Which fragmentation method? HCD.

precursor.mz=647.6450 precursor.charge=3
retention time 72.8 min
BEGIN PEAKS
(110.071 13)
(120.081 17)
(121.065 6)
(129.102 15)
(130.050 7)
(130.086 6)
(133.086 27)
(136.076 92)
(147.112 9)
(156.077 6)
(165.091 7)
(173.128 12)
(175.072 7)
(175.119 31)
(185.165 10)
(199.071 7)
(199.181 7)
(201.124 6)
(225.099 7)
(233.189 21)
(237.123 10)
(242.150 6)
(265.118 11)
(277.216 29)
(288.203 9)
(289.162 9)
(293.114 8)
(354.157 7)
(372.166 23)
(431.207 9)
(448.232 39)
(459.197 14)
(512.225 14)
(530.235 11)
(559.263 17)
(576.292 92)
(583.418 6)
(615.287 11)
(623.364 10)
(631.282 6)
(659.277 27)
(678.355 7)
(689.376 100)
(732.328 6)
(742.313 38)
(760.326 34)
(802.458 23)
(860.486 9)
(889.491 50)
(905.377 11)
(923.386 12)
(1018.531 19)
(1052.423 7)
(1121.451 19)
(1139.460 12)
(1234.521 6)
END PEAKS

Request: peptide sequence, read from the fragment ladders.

Given a precursor m/z of 647.6450 and a charge of 3+, the neutral mass equals 1939.913 Da.

y ladder from the C-terminus, baseline water + proton = 19.018:
y1 175.119: +156.101 = R
y2 288.203: +113.084 = L/I
y3 448.232: +160.029 = C(+57.02)
y4 576.292: +128.060 = Q
y5 689.376: +113.084 = L/I
y6 802.458: +113.082 = L/I
y7 889.491: +87.033 = S
y8 1018.531: +129.040 = E
Interval from the last y ion to the full peptide (MH+): 922.39 = an unread stretch

The b series is read from the N-terminus and starts from a proton (1.007):
b? 372.166: +371.159 = an unread stretch
b? 459.197: +87.031 = S
b? 530.235: +71.038 = A
b? 659.277: +129.042 = E
b? 760.326: +101.049 = T
b? 923.386: +163.060 = Y
b? 1052.423: +129.037 = E
b? 1139.460: +87.037 = S

These singly charged ions give only part of the sequence: [371.159 Da]SAETYESLLQC(cam)LR. L stands for leucine or isoleucine, which have the same mass.

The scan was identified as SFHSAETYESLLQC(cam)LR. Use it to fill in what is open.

371.159: SFH, 371.159 by calculation
Its calculated mass is 1939.910 Da, and the precursor gives 1939.913.

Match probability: 99%
Assigned peaks: 110.071 [H immonium], 120.081 [F immonium], 136.076 [Y immonium], 173.128 [int. SL-28], 175.119 [y1], 201.124 [int. SL], 225.099 [int. HS], 237.123 [int. TY-28], 242.150 [int. LQ], 265.118 [int. TY], 288.203 [y2], 293.114 [int. YE], 354.157 [b3-18], 372.166 [b3], 431.207 [y3-17], 448.232 [y3], 459.197 [b4], 512.225 [b5-18], 530.235 [b5], 559.263 [y4-17], 576.292 [y4], 631.282 [a6], 659.277 [b6], 689.376 [y5], 732.328 [a7], 742.313 [b7-18], 760.326 [b7], 802.458 [y6], 889.491 [y7], 905.377 [b8-18], 923.386 [b8], 1018.531 [y8], 1052.423 [b9], 1121.451 [b10-18], 1139.460 [b10]